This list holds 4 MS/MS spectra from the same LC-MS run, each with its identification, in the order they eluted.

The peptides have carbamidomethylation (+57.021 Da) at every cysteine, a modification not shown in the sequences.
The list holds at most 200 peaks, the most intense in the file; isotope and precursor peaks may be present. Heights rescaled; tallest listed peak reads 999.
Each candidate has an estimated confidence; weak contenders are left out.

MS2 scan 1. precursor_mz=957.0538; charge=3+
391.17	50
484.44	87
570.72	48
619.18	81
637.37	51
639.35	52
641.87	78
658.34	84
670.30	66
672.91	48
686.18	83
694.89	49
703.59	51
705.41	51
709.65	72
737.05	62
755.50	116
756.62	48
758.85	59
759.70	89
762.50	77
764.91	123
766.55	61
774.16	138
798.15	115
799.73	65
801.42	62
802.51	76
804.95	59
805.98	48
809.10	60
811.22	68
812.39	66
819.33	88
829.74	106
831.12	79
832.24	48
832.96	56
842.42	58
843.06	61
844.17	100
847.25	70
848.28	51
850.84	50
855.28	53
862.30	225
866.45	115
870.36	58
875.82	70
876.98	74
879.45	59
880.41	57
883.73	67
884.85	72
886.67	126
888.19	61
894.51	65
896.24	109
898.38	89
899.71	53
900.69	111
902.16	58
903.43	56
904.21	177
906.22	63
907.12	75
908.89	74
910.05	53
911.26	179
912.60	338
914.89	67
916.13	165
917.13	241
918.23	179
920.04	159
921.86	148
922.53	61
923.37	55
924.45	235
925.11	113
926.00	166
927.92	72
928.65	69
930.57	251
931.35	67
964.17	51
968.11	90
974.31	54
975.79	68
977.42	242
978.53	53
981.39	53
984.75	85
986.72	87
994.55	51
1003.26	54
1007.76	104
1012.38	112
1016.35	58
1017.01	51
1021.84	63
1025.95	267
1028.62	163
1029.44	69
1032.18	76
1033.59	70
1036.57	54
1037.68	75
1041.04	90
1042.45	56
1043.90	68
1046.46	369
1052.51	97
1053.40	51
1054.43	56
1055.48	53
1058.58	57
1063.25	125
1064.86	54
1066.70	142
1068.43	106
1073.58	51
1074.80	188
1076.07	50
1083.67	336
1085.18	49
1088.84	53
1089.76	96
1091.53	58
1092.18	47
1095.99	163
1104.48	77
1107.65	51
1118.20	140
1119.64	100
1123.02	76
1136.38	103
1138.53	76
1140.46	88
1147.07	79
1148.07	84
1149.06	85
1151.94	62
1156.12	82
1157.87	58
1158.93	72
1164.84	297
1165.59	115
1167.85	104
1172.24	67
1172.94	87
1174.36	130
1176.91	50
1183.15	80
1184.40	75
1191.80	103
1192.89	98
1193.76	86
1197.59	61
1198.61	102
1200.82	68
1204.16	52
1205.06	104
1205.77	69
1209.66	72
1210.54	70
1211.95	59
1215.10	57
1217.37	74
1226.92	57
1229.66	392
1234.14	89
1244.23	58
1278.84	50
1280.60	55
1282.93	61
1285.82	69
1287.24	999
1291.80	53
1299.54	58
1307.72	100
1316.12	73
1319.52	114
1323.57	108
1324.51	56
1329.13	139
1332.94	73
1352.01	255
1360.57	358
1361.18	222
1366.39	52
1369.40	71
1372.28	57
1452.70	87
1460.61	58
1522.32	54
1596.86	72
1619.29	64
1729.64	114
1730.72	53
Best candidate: ATM(ox)KDDLADYGGYEGGYVQDYEDFM (near certain, 99%)
Assigned peaks: b23²⁺ at 1287.24, b22²⁺ at 1229.66, y8 at 1046.46, b24²⁺ at 1360.57, b17²⁺ at 912.60, b20²⁺ at 1083.67, b21²⁺ at 1164.84, b19²⁺ at 1025.95, b9 at 977.42, b8 at 862.30, b14-H2O²⁺ at 764.91, y15 at 1729.64, y11 at 1323.57, y6 at 819.33, b10 at 1140.46, y12 at 1452.70, y5-H2O at 686.18, b21-H2O²⁺ at 1156.12, b11 at 1197.59, y11 iso1 at 1324.51, y15 iso1 at 1730.72, b9 iso1 at 978.53

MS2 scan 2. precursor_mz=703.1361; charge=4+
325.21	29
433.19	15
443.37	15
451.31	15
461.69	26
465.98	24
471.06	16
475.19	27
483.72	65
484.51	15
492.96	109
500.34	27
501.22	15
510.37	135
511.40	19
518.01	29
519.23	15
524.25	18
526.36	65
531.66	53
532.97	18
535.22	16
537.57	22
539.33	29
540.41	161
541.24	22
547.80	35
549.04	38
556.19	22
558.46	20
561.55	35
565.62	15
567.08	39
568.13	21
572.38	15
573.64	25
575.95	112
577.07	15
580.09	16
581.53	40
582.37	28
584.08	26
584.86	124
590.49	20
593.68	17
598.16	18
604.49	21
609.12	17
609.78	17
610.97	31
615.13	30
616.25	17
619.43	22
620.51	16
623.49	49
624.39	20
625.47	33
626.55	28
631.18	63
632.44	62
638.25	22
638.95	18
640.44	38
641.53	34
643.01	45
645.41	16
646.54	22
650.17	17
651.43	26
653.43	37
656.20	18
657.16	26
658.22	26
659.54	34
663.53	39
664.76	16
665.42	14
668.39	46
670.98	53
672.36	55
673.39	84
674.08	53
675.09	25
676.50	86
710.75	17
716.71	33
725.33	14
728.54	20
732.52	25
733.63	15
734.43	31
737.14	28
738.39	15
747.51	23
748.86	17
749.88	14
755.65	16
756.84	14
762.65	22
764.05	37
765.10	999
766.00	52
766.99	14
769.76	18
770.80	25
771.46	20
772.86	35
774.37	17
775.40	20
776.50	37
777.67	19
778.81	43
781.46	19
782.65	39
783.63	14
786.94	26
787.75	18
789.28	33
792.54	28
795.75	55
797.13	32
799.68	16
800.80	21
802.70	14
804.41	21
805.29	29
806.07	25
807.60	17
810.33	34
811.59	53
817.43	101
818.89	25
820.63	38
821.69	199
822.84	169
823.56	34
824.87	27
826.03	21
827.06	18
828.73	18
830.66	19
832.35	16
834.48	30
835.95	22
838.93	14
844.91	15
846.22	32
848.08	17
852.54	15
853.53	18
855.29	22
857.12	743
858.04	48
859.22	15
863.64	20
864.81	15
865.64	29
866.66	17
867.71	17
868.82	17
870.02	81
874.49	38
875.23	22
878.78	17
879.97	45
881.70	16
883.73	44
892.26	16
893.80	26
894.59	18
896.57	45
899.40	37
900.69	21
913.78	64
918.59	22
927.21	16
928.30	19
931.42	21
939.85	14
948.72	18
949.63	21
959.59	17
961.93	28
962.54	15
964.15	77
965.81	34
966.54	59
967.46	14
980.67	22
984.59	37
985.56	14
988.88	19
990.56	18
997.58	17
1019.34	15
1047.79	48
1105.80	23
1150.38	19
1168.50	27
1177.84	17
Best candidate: GPGLGSTQGQTIALPAQGLIEFRDALAK (very likely, 90%)
Assigned peaks: y14²⁺ at 765.10, y16²⁺ at 857.12, y15²⁺ at 821.69, y14³⁺ at 510.37, b13²⁺ at 584.86, b11²⁺ at 492.96, y6 at 673.39, b4 at 325.21, b13 at 1168.50

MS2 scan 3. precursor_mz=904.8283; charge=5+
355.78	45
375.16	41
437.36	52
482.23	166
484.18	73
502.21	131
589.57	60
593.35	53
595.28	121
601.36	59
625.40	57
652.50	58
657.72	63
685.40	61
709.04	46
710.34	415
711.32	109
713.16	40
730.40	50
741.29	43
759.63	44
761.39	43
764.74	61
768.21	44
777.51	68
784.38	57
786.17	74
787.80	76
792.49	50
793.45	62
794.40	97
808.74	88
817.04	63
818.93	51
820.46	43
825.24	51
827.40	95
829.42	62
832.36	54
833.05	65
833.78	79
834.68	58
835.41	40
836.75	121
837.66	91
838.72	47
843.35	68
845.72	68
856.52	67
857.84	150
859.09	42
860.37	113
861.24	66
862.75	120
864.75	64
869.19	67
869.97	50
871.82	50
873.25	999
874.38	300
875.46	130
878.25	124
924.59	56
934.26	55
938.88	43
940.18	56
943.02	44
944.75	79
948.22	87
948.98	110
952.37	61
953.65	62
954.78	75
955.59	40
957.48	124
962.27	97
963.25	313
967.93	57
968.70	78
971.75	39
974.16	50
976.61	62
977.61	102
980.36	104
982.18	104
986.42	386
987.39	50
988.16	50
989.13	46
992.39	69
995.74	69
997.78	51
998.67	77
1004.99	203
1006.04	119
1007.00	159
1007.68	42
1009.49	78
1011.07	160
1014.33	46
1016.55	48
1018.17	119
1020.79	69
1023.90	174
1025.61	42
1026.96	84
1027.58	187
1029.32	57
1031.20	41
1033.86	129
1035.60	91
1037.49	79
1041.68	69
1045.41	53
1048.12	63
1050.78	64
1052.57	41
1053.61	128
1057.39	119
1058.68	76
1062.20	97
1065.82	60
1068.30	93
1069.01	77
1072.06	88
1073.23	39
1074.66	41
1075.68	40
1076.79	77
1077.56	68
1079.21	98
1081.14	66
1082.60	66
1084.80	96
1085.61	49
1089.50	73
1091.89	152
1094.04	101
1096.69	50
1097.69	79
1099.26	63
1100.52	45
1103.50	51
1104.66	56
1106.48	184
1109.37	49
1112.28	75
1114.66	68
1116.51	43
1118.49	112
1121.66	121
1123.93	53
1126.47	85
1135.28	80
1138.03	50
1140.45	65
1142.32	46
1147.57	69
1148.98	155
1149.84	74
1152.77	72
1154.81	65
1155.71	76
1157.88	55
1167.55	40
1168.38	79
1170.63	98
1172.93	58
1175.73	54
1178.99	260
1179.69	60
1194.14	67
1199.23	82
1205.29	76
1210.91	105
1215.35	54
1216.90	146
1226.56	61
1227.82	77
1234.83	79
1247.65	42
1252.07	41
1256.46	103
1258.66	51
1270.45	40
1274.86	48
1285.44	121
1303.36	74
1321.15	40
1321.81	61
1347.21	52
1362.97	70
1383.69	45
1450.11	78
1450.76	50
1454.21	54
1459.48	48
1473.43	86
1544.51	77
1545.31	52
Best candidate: VSDTVVEPYNATLSVHQLVENTDETYSIDNEALYDICFR (very likely, 90%)
Assigned peaks: y6 at 873.25, y5 at 710.34, y7 at 986.42, y6 iso1 at 874.38, y16²⁺ at 1004.99, y3 at 482.23, b5 at 502.21, y4 at 595.28, b19-H2O²⁺ at 1018.17, y8 at 1057.39, y5 iso1 at 711.32, b23²⁺ at 1256.46, b18²⁺ at 977.61, b8 at 827.40, y24²⁺ at 1473.43, b19²⁺ at 1026.96, b22²⁺ at 1199.23, b6 at 601.36, b7 at 730.40, y7 iso1 at 987.39

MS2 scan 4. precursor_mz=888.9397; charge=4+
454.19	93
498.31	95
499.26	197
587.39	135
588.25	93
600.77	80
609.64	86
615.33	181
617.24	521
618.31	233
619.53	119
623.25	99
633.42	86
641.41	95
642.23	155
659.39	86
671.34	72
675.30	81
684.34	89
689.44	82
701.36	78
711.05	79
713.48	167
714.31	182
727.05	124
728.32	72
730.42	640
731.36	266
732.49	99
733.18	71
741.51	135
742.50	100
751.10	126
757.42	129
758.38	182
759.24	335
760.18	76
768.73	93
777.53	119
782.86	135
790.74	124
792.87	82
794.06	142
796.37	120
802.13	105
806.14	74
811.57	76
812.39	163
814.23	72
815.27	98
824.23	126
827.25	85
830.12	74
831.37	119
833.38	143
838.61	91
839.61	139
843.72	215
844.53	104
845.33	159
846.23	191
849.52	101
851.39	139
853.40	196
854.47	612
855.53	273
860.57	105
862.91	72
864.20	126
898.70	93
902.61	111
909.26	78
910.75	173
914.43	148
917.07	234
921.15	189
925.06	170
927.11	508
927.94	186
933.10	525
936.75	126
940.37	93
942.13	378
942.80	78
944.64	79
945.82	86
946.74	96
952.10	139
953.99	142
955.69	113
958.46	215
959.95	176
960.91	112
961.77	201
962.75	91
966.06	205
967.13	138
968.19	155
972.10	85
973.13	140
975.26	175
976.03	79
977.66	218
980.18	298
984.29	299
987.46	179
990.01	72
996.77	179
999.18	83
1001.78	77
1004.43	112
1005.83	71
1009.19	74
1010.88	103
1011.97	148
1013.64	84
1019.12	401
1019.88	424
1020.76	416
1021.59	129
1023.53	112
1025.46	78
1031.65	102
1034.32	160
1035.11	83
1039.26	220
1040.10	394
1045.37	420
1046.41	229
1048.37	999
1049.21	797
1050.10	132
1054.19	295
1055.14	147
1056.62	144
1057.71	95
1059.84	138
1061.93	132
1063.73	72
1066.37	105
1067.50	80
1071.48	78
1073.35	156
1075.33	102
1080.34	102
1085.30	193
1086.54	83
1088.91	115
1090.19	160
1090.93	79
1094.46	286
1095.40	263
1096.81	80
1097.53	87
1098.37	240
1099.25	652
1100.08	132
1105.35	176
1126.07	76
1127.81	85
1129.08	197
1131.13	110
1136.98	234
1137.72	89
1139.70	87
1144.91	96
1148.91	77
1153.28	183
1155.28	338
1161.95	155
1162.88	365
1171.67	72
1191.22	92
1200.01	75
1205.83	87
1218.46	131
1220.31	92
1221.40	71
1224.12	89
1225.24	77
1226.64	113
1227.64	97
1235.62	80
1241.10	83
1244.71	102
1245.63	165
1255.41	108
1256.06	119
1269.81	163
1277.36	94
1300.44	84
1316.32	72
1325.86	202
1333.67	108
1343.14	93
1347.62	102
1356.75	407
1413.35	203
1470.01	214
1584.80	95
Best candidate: GITNLCVIGGDGSLTGADTFRSEWSDLLNDLQK (near certain, 99%)
Assigned peaks: y18²⁺ at 1048.37, y6 at 730.42, y5 at 617.24, y17²⁺ at 1019.88, y9 at 1045.37, y20²⁺ at 1155.28, y6 iso1 at 731.36, y5 iso1 at 618.31, y9 iso1 at 1046.41, y8 at 958.46, b5 at 499.26, b7 or b16²⁺ at 758.38, b6 at 659.39

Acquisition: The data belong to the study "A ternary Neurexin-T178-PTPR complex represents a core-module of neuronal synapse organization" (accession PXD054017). Species in the dataset: Mus musculus and Rattus norvegicus. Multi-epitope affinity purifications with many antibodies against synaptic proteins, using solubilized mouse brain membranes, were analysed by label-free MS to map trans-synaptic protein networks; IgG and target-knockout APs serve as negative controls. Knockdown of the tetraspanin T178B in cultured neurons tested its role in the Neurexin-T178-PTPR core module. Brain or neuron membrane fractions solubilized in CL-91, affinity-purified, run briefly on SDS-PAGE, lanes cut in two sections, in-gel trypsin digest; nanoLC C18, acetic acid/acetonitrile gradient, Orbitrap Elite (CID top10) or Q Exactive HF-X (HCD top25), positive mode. For digestion, trypsin was used. Fragments were measured at unit resolution, so match them within 0.5 m/z.